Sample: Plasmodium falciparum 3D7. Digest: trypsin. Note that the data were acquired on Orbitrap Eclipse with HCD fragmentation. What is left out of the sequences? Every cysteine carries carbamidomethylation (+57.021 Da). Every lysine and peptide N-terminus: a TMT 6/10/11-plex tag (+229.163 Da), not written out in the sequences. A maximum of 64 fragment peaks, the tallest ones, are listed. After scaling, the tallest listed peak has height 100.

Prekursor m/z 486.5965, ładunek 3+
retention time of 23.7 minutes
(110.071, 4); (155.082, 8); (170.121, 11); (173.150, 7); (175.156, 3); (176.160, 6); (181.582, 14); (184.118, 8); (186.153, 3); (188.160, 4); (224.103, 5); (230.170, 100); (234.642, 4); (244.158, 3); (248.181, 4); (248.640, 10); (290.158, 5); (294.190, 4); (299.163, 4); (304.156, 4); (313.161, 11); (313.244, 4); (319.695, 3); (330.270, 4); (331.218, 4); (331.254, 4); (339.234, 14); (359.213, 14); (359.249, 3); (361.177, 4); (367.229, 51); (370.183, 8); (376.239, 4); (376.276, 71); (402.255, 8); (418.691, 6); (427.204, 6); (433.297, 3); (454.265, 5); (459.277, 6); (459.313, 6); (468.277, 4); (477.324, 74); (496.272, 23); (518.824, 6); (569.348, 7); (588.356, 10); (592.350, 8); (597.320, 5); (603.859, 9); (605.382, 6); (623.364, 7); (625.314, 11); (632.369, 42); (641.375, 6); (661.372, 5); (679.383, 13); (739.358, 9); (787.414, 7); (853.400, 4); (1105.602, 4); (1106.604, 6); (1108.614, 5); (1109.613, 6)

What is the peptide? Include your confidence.
1. HEENNQTK | secure

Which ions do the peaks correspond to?
110.071 (immonium H); 184.118 (b1++); 230.170 (intact tag); 248.640 (b2++); 294.190 (y3-H2O++); 304.156 (b3-H2O++); 313.161 (b3++); 339.234 (a1+); 359.249 (y1-NH3+); 361.177 (b4-H2O++); 367.229 (b1+); 370.183 (b4++); 376.276 (y1+); 418.691 (b5-NH3++); 427.204 (b5++); 459.313 (y2-H2O+); 468.277 (a2+); 477.324 (y2+); 496.272 (b2+); 588.356 (y3-NH3+); 597.320 (a3+); 605.382 (y3+); 625.314 (b3+); 739.358 (b4+); 853.400 (b5+)

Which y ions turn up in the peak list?
y1, y2 and y3.